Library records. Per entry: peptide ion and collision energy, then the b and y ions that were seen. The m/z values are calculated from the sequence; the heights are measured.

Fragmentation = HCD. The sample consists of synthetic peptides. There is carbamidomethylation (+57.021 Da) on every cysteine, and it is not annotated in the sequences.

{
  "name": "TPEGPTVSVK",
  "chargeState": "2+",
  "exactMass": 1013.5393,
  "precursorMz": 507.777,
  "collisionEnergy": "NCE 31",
  "peaks": [[147.113,15.0,"y1"],[199.108,19.6,"b2"],[246.181,3.0,"y2"],[315.695,3.2,"y6++"],[328.150,5.9,"b3"],[333.213,10.0,"y3"],[385.172,2.4,"b4"],[432.282,1.9,"y4"],[457.253,100.0,"y9++"],[630.382,9.4,"y6"],[682.341,2.3,"b7"],[687.404,31.8,"y7"],[816.446,27.5,"y8"],[913.499,7.3,"y9"]]
}

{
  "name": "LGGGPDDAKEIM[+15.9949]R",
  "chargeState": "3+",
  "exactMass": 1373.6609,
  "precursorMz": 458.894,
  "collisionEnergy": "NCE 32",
  "peaks": [[171.113,12.3,"b2"],[175.119,5.0,"y1"],[228.134,1.5,"b3"],[285.156,0.6,"b4"],[322.154,2.6,"y2"],[346.692,1.5,"y5++"],[382.208,4.9,"b5"],[382.210,4.9,"y6++"],[435.238,4.8,"y3"],[439.724,4.0,"y7++"],[497.235,2.1,"b6"],[497.237,2.1,"y8++"],[545.763,21.9,"y9++"],[564.281,11.3,"y4"],[574.274,17.5,"y10++"],[602.785,33.5,"y11++"],[612.262,0.4,"b7"],[631.296,100.0,"y12++"],[692.376,7.0,"y5"],[763.413,7.1,"y6"],[878.440,3.9,"y7"],[940.437,1.4,"b10"],[993.467,2.2,"y8"],[1090.520,0.6,"y9"]]
}

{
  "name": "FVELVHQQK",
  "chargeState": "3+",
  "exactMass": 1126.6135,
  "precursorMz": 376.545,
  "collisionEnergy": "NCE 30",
  "peaks": [[147.113,43.5,"y1"],[247.144,17.8,"b2"],[270.648,45.3,"y4++"],[275.171,7.3,"y2"],[320.182,23.5,"y5++"],[376.724,24.8,"y6++"],[403.230,25.7,"y3"],[441.246,20.2,"y7++"],[490.780,13.8,"y8++"],[540.289,100.0,"y4"],[639.357,60.0,"y5"],[752.441,42.5,"y6"],[881.484,17.7,"y7"]]
}

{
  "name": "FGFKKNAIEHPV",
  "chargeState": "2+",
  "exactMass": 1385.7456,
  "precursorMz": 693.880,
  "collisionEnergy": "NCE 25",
  "peaks": [[205.097,2.9,"b2"],[215.139,100.0,"y2"],[352.198,14.1,"y3"],[480.261,7.6,"b4"],[481.241,7.8,"y4"],[518.301,9.2,"y9++"],[586.814,94.9,"b10++"],[591.835,6.0,"y10++"],[594.325,3.8,"y5"],[608.355,5.2,"b5"],[620.346,4.9,"y11++"],[635.341,17.2,"b11++"],[722.398,3.3,"b6"],[779.405,12.8,"y7"],[793.436,6.2,"b7"],[906.520,8.0,"b8"],[907.500,19.2,"y8"],[1035.562,14.1,"b9"],[1172.621,47.5,"b10"]]
}

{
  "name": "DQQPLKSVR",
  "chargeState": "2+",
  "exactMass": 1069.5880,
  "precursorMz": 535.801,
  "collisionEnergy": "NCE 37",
  "peaks": [[175.119,10.8,"y1"],[244.093,32.1,"b2"],[245.161,0.3,"y4++"],[274.187,2.3,"y2"],[301.703,0.4,"y5++"],[350.229,8.4,"y6++"],[361.219,12.5,"y3"],[372.151,4.5,"b3"],[414.259,0.3,"y7++"],[469.204,0.3,"b4"],[478.288,1.1,"y8++"],[489.314,11.2,"y4"],[582.288,0.2,"b5"],[602.398,9.3,"y5"],[699.451,100.0,"y6"],[827.510,15.3,"y7"]]
}

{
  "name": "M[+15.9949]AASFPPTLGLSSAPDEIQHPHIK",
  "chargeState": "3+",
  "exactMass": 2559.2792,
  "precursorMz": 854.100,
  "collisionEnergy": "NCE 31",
  "peaks": [[147.113,10.1,"y1"],[219.080,39.8,"b2"],[260.197,2.7,"y2"],[290.117,25.5,"b3"],[377.149,3.0,"b4"],[397.256,4.9,"y3"],[494.309,30.5,"y4"],[607.320,9.2,"y10++"],[631.367,3.4,"y5"],[759.426,3.2,"y6"],[970.515,5.1,"y18++"],[989.476,2.8,"b10"],[1001.553,8.1,"y8"],[1019.042,100.0,"y19++"],[1092.576,4.4,"y20++"],[1213.632,27.5,"y10"],[1284.670,4.0,"y11"],[1371.702,3.7,"y12"],[1458.734,8.6,"y13"],[1628.839,3.4,"y15"]]
}

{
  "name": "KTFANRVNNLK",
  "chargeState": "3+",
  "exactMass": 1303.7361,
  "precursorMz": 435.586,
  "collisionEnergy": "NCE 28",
  "peaks": [[147.113,11.5,"y1"],[230.150,1.2,"b2"],[260.197,3.6,"y2"],[372.230,0.3,"y6++"],[374.240,1.3,"y3"],[377.218,0.5,"b3"],[429.251,1.6,"y7++"],[464.770,8.6,"y8++"],[466.259,2.6,"b8++"],[488.283,2.3,"y4"],[523.281,10.2,"b9++"],[538.304,45.8,"y9++"],[562.298,0.9,"b5"],[579.823,9.6,"b10++"],[587.351,1.6,"y5"],[588.828,100.0,"y10++"],[743.452,0.6,"y6"],[857.495,1.9,"y7"],[928.532,5.3,"y8"],[931.511,0.7,"b8"],[1045.554,0.9,"b9"]]
}

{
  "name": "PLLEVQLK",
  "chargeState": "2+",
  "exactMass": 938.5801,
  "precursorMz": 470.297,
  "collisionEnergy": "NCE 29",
  "peaks": [[147.113,16.0,"y1"],[211.144,56.9,"b2"],[244.166,2.4,"y4++"],[260.197,10.9,"y2"],[324.228,7.6,"b3"],[388.255,5.7,"y3"],[453.271,6.2,"b4"],[487.324,14.3,"y4"],[552.339,2.8,"b5"],[616.366,28.2,"y5"],[680.398,5.7,"b6"],[729.451,100.0,"y6"],[842.535,38.9,"y7"]]
}

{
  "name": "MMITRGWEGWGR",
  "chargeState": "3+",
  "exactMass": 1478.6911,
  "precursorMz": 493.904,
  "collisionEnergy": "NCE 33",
  "peaks": [[175.119,6.9,"y1"],[232.140,1.3,"y2"],[263.088,6.6,"b2"],[418.220,1.1,"y3"],[475.241,10.7,"y4"],[502.246,2.6,"y8++"],[552.770,23.8,"y9++"],[604.284,3.2,"y5"],[609.312,100.0,"y10++"],[674.833,75.7,"y11++"],[847.385,6.0,"y7"],[876.422,0.8,"b7"]]
}